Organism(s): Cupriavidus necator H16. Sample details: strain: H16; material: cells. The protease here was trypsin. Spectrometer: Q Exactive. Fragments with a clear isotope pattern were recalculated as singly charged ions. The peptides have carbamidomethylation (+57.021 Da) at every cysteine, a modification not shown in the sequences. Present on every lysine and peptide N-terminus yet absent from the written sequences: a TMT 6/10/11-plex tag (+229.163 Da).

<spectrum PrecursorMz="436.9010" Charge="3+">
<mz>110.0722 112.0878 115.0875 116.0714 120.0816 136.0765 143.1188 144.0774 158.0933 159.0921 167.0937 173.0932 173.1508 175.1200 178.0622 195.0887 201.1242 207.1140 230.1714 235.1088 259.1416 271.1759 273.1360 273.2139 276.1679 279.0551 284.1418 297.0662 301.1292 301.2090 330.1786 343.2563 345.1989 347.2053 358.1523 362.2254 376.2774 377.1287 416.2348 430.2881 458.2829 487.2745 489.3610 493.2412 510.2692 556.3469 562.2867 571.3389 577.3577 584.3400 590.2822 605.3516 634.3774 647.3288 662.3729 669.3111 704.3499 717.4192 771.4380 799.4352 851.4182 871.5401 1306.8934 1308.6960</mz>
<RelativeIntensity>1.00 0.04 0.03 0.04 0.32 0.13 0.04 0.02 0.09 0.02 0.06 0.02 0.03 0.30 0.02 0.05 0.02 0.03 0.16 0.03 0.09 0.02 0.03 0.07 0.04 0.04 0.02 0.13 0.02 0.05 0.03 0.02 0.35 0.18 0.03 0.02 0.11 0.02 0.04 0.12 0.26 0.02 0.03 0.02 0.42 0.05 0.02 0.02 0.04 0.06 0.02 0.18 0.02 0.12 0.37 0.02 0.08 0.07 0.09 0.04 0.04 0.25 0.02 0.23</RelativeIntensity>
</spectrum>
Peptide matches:
* DIFGHYATR (high, 99%)
PTMs: only the fixed ones
Elemental formula: C57[13C]4H90N15[15N]O16
Calculated monoisotopic mass: 1307.6825 Da
Intensity explained: 79%
Bonds covered: 8 of 8
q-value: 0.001
Protein match: Serine protein kinase (prkA, Q0K3C7)
Protein positions: 2-10
Organism: Cupriavidus necator
Measured neutral mass: 1307.681 Da
Stretches of unproven order: none
Interpreted peaks:
175.1200,y1
276.1679,y2
347.2053,y3
510.2692,y4
647.3288,y5
704.3499,y6
851.4182,y7
345.1989,b1
458.2829,b2
605.3516,b3
662.3729,b4
799.4352,b5
158.0933,y1-NH3
259.1416,y2-NH3
330.1786,y3-NH3
493.2412,y4-NH3
430.2881,a2
577.3577,a3
634.3774,a4
771.4380,a5
1308.6960,precursor
167.0937,GH-CO internal
173.0932,AT internal
195.0887,GH internal
207.1140,YA-CO internal
235.1088,YA internal
273.1360,HY-CO internal
301.1292,HY internal
358.1523,GHY internal
110.0722,imm. H
112.0878,imm. R-NH3
120.0816,imm. F
136.0765,imm. Y
230.1714,cleaved tag